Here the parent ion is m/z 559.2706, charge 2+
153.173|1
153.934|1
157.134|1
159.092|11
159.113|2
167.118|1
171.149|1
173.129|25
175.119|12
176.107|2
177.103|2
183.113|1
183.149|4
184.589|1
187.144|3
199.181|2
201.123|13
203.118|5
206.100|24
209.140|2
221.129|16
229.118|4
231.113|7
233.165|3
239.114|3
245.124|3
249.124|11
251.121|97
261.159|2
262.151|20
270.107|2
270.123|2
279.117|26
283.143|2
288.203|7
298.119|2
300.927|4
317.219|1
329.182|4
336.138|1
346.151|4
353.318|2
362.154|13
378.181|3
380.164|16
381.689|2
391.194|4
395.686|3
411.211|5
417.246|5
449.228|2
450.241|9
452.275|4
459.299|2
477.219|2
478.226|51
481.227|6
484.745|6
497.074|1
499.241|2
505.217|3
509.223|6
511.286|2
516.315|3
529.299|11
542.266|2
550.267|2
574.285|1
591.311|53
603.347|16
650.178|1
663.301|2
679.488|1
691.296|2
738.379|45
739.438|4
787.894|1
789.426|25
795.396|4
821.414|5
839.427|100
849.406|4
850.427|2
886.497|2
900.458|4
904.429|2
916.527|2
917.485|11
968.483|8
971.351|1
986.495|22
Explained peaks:
- 175.12: y1 +R
- 262.15: y2 +S
- 391.19: y3 +E
- 478.23: y4 +S
- 591.31: y5 +I
- 738.38: y6 +F
- 839.43: y7 +T
- 986.50: y8 +F
- 279.12: b2 +MF
- 380.16: b3 +T
- 245.12: y2-NH3
- 574.29: y5-NH3
- 821.41: y7-H2O
- 411.21: y7-H2O++
- 968.48: y8-H2O
- 484.75: y8-H2O++
- 362.15: b3-H2O
- 509.22: b4-H2O
- 251.12: a2
- 550.27: p-H2O++
- 173.13: int. IS-CO
- 183.11: int. IS-H2O
- 201.12: int. IS
- 221.13: int. FT-CO
- 231.11: int. FT-H2O
- 233.17: int. FI-CO
- 249.12: int. FT
- 261.16: int. FI
Peptide: MFTFISESR [very strong, 99%]
Calculated mass: 1116.5274 Da
Precursor error: -0.7 ppm
Matched intensity: 70%
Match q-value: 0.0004
Precursor neutral mass: 1116.527 Da
Order not shown by the fragments: none

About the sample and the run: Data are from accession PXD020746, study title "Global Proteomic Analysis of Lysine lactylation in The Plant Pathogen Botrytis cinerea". The sample: organism: Botrytis cinerea; strain: B05.10; material: mycelium; genotype: wild type; medium: YEPD; extract: anti-lactyllysine enriched tryptic peptides. enzyme=trypsin. Tandem mass spectra were obtained on Q Exactive HF by means of HCD fragmentation.